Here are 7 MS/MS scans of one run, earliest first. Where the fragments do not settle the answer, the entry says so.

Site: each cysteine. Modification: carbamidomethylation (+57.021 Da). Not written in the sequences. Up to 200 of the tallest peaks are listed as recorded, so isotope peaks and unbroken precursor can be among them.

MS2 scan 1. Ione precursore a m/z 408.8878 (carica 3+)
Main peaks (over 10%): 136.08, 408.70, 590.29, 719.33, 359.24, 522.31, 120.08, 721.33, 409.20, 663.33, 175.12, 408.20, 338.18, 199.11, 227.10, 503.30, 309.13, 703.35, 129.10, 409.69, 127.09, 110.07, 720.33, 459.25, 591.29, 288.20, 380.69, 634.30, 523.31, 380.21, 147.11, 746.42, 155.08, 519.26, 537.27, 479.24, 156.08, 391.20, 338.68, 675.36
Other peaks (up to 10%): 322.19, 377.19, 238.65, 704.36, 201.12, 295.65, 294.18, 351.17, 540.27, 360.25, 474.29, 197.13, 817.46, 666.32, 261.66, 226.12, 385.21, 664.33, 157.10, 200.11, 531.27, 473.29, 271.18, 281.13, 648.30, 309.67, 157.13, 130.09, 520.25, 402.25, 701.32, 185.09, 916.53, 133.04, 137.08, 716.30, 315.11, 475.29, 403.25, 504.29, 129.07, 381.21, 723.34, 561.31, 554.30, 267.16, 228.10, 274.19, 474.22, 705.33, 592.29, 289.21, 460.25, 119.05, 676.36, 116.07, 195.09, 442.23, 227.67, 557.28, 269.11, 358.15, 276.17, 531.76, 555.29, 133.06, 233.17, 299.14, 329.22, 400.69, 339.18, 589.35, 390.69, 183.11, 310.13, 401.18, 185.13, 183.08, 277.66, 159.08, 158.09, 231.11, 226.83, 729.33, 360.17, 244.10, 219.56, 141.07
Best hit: GGGHVAQ[-17.0265]IYAIR
Est. probability: 75%
Observed mass: 1223.642 Da
Marked peaks: 110.07 imm. H, 136.08 imm. Y, 137.08 imm. Y isotope, 158.09 y1-NH3, 175.12 y1, 231.11 b6-H2O 2+, 261.66 y4 2+, 271.18 y2-NH3, 281.13 a4, 288.20 y2, 289.21 y2 isotope, 309.13 b4, 310.13 b4 isotope, 359.24 y3, 360.25 y3 isotope, 479.24 b6, 522.31 y4, 523.31 y4 isotope, 675.36 a8, 703.35 b8, 704.36 b8 isotope, 746.42 y6, 817.46 y7, 916.53 y8

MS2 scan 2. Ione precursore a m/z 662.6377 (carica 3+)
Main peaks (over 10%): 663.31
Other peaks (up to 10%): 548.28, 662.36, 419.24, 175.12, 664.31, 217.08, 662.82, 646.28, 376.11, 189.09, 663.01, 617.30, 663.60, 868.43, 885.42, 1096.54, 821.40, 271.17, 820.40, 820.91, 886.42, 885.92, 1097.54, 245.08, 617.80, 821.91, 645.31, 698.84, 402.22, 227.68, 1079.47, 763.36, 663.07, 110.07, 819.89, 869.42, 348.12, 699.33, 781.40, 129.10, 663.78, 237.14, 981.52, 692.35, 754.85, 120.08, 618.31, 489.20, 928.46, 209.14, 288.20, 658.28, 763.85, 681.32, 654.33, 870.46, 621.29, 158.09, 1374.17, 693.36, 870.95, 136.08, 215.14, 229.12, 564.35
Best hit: SEMIEYHDISGCYILR
Est. probability: 99%
Mass error: -5.5 ppm
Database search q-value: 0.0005
Protein: Bifunctional glutamate/proline--tRNA ligase (EPRS1, P07814)
Location: 1035-1050
Taxon: Homo sapiens
Observed mass: 1984.891 Da
Marked peaks: 110.07 imm. H, 136.08 imm. Y, 158.09 y1-NH3, 175.12 y1, 189.09 a2, 217.08 b2, 271.17 y2-NH3, 288.20 y2, 348.12 b3, 564.35 y4, 617.30 y10 2+, 617.80 y10 2+ isotope, 618.31 y10 2+ 2nd isotope, 698.84 y11 2+, 754.85 y12-NH3 2+, 763.36 y12 2+, 781.40 y6, 819.89 y13 2+, 820.40 y13 2+ isotope, 820.91 y13 2+ 2nd isotope, 868.43 y7, 885.42 y14 2+, 885.92 y14 2+ isotope, 886.42 y14 2+ 2nd isotope, 981.52 y8, 1096.54 y9, 1097.54 y9 isotope

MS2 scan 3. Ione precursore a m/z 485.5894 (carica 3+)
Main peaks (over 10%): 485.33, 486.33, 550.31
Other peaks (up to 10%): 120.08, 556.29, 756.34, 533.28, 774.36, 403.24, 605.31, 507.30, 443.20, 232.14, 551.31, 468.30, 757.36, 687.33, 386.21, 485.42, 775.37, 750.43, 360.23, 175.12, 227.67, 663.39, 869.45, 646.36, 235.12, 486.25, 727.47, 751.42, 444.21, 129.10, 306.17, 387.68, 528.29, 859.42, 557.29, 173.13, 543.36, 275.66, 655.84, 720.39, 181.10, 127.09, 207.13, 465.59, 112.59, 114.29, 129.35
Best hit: EPPHLMSIFK[+43.0058]GR
Est. probability: 90%
Mass error: -2.5 ppm
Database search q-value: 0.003
Protein: Villin-1 (VIL1, P09327)
Location: 484-495
Taxon: Homo sapiens
Observed mass: 1453.746 Da
Marked peaks: 120.08 imm. F, 175.12 y1, 232.14 y2, 235.12 internal PH, 275.66 y4 2+, 386.21 y3-NH3, 387.68 b7-H2O 2+, 403.24 y3, 443.20 b4-H2O, 444.21 b4-H2O isotope, 533.28 y4-NH3, 550.31 y4, 551.31 y4 isotope, 556.29 b5-H2O, 557.29 b5-H2O isotope, 646.36 y5-NH3, 663.39 y5, 687.33 b6-H2O, 750.43 y6, 774.36 b7-H2O, 775.37 b7-H2O isotope

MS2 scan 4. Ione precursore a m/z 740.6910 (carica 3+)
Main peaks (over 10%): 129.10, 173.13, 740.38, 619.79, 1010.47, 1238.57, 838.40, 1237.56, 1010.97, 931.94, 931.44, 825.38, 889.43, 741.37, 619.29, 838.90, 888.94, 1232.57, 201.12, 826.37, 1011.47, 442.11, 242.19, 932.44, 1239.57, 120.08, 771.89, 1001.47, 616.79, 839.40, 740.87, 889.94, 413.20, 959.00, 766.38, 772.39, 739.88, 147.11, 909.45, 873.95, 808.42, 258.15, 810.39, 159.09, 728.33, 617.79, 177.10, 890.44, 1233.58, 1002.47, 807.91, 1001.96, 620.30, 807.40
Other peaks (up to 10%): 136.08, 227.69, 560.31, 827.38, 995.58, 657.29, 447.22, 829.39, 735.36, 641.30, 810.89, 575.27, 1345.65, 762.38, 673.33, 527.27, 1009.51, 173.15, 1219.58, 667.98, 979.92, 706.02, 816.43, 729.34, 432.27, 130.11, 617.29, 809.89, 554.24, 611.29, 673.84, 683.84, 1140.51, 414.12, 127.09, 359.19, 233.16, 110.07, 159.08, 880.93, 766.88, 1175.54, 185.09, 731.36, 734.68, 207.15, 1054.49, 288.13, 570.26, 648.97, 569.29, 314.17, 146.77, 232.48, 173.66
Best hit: SLGTWGSWIGPDHDKFSAMK
Est. probability: 99%
Mass error: +1.9 ppm
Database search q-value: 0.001
Protein: Glucosidase 2 subunit beta (PRKCSH, P14314)
Location: 445-464
Taxon: Homo sapiens
Observed mass: 2219.051 Da
Marked peaks: 110.07 imm. H, 120.08 imm. F, 129.10 y1-H2O, 130.11 y1-H2O isotope, 147.11 y1, 159.09 imm. W, 173.13 a2, 201.12 b2, 258.15 b3, 359.19 b4, 616.79 y11 2+, 617.29 y11 2+ isotope, 673.33 y12 2+, 673.84 y12 2+ isotope, 734.68 p-H2O 3+, 766.38 y13 2+, 766.88 y13 2+ isotope, 809.89 y14 2+, 810.39 b15-H2O 2+, 810.89 b15-H2O 2+ isotope, 829.39 y15-H2O 2+, 838.40 y15 2+, 838.90 y15 2+ isotope, 839.40 y15 2+ 2nd isotope, 931.44 y16 2+, 931.94 y16 2+ isotope, 932.44 y16 2+ 2nd isotope, 1001.47 y18-H2O 2+, 1001.96 y18-H2O 2+ isotope, 1002.47 y18-H2O 2+ 2nd isotope, 1010.47 y18 2+, 1010.97 y18 2+ isotope, 1011.47 y18 2+ 2nd isotope, 1175.54 y10, 1232.57 y11, 1233.58 y11 isotope, 1345.65 y12

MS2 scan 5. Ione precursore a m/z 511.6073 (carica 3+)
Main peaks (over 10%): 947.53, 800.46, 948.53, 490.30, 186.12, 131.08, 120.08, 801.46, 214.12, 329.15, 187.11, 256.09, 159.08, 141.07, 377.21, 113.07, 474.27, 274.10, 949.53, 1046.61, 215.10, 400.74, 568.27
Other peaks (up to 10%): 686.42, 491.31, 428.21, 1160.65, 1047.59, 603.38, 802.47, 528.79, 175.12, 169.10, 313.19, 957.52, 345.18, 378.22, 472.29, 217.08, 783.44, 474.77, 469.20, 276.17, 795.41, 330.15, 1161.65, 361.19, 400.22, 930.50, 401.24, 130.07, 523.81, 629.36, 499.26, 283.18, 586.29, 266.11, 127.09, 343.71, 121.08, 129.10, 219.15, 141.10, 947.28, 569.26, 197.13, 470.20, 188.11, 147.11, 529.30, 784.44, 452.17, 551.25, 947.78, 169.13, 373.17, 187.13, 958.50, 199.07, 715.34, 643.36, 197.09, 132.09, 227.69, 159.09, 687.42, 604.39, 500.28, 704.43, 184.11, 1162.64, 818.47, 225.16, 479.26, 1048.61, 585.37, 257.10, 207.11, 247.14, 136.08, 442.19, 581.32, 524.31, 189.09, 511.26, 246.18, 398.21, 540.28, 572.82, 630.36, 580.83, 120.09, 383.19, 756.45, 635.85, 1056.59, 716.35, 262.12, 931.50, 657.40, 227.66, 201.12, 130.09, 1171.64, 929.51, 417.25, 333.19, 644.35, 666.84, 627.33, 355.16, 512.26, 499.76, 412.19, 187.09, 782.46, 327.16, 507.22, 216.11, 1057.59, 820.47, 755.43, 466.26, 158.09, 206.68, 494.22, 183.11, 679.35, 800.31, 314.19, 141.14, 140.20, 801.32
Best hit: no peptide assigned
Observed mass: 1531.800 Da

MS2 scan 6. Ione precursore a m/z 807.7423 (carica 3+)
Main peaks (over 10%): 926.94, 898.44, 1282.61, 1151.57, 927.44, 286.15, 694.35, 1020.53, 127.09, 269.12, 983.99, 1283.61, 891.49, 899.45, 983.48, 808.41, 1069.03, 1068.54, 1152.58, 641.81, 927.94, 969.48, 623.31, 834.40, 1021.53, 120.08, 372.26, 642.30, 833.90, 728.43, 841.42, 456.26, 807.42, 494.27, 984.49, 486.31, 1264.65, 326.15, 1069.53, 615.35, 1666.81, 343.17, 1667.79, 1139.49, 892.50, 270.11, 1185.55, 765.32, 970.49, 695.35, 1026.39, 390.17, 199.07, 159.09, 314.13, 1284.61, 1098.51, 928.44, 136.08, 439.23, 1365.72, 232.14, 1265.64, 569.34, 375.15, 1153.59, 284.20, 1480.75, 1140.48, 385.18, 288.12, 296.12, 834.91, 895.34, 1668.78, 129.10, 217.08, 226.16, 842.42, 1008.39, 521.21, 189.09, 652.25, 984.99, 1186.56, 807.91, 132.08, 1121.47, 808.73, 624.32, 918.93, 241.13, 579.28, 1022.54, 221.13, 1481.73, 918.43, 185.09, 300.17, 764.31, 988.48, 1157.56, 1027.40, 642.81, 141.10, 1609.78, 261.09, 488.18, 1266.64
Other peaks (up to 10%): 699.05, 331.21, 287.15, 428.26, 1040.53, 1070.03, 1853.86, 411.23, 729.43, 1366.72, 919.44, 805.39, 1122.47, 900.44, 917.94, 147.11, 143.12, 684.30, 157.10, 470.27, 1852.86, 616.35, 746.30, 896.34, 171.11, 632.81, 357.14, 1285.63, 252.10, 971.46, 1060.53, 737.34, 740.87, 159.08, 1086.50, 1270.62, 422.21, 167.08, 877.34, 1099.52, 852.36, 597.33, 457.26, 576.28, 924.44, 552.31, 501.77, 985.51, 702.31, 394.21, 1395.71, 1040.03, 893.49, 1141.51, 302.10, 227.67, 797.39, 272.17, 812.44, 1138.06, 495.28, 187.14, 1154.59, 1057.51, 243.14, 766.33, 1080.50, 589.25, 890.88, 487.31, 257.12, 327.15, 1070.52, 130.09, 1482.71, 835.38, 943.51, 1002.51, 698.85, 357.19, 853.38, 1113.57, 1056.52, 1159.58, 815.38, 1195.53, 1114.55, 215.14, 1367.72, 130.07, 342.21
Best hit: NK[+43.0058]GIIWGEDTLMEYLENPKK
Est. probability: 90%
Mass error: +0.2 ppm
Protein: Cytochrome c (CYCS, P99999)
Location: 55-74
Taxon: Homo sapiens
Observed mass: 2420.205 Da
Marked peaks: 129.10 y1-H2O, 130.09 y1-NH3, 136.08 imm. Y, 143.12 internal GI-CO, 147.11 y1, 159.09 imm. W, 171.11 internal GI, 187.14 internal TL-CO, 189.09 internal DT-CO, 199.07 internal DT-H2O, 215.14 internal TL, 217.08 internal DT, 226.16 internal PK, 261.09 internal ME, 269.12 b2-NH3, 272.17 internal IW-CO, 284.20 internal GII, 286.15 b2, 287.15 b2 isotope, 300.17 internal IW, 302.10 internal GED, 326.15 b3-NH3, 327.15 b3-NH3 isotope, 342.21 internal K[+43.0058]GI, 343.17 b3, 372.26 y3, 428.26 a4, 439.23 b4-NH3, 456.26 b4, 457.26 b4 isotope, 470.27 internal GIIW, 486.31 y4, 487.31 y4 isotope, 488.18 internal WGED, 501.77 y8-H2O 2+, 552.31 b5-NH3, 569.34 b5, 579.28 b10 2+, 615.35 y5, 616.35 y5 isotope, 728.43 y6, 729.43 y6 isotope, 740.87 y12 2+, 805.39 y13 2+, 812.44 b7, 833.90 y14 2+, 834.40 y14 2+ isotope, 834.91 y14 2+ 2nd isotope, 891.49 y7, 892.50 y7 isotope, 917.94 y15-H2O 2+, 918.43 y15-NH3 2+, 918.93 y15-NH3 2+ isotope, 919.44 y15-NH3 2+ 2nd isotope, 926.94 y15 2+, 927.44 y15 2+ isotope, 927.94 y15 2+ 2nd isotope, 928.44 y15 2+ 3rd isotope, 983.48 y16 2+, 983.99 y16 2+ isotope, 984.49 y16 2+ 2nd isotope, 984.99 y16 2+ 3rd isotope, 1020.53 y8, 1021.53 y8 isotope, 1022.54 y8 2nd isotope, 1040.03 y17 2+, 1068.54 y18 2+, 1069.03 y18 2+ isotope, 1069.53 y18 2+ 2nd isotope, 1070.03 y18 2+ 3rd isotope, 1138.06 b19 2+, 1151.57 y9, 1152.58 y9 isotope, 1153.59 y9 2nd isotope, 1154.59 y9 3rd isotope, 1157.56 b10, 1365.72 y11, 1366.72 y11 isotope, 1367.72 y11 2nd isotope, 1609.78 y13, 1666.81 y14

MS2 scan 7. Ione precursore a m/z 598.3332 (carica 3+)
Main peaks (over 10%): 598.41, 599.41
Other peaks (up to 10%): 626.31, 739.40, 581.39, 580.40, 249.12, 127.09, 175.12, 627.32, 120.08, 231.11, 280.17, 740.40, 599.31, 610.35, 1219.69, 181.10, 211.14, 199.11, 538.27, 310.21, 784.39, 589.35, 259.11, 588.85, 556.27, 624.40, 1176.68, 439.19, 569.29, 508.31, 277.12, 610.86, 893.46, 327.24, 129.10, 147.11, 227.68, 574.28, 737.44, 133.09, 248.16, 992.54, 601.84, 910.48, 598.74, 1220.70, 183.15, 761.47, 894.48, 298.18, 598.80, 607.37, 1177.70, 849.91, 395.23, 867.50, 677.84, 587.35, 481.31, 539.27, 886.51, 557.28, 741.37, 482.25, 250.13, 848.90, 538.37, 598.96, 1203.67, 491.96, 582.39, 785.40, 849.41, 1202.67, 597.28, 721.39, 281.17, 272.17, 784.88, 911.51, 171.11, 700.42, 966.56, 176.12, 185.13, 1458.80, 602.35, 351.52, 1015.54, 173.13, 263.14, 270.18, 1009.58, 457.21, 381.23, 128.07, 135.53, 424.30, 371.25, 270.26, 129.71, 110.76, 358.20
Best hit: EFPTVPLVK[+43.0058]LGSSFTK
Est. probability: 85%
Mass error: +0.4 ppm
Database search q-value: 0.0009
Protein: UTP--glucose-1-phosphate uridylyltransferase (UGP2, Q16851)
Location: 423-438
Taxon: Homo sapiens
Observed mass: 1791.978 Da
Marked peaks: 120.08 imm. F, 129.10 y1-H2O, 147.11 y1, 248.16 y2, 249.12 a2, 250.13 a2 isotope, 259.11 b2-H2O, 277.12 b2, 280.17 internal PTV-H2O, 281.17 internal PTV-H2O isotope, 298.18 internal PTV, 310.21 internal VPL, 395.23 y3, 457.21 b4-H2O, 481.31 internal PLVK[+43.0058], 482.25 y4, 508.31 internal PTVPL, 556.27 b5-H2O, 557.28 b5-H2O isotope, 569.29 y5, 574.28 b5, 601.84 y11-NH3 2+, 610.35 y11 2+, 626.31 y6, 627.32 y6 isotope, 721.39 y7-H2O, 739.40 y7, 740.40 y7 isotope, 893.46 y8-NH3, 910.48 y8, 992.54 y9-NH3, 1009.58 y9, 1202.67 y11-NH3, 1203.67 y11-NH3 isotope, 1219.69 y11, 1220.70 y11 isotope

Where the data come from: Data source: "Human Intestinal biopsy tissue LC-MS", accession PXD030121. The material is from Homo sapiens. Proteomic analysis of colon biopsy tissue from ulcerative colitis patients, comparing responders and non-responders to infliximab, and severe versus mild disease without infliximab history. The aim is to identify candidate drug targets and predictors of non-response to infliximab. Recorded for this sample: material: colon biopsy tissue; clinical group: severe ulcerative colitis; treatment: none (no infliximab history). Cleaved with trypsin. Instrument and fragmentation method: Orbitrap Exploris 480, HCD.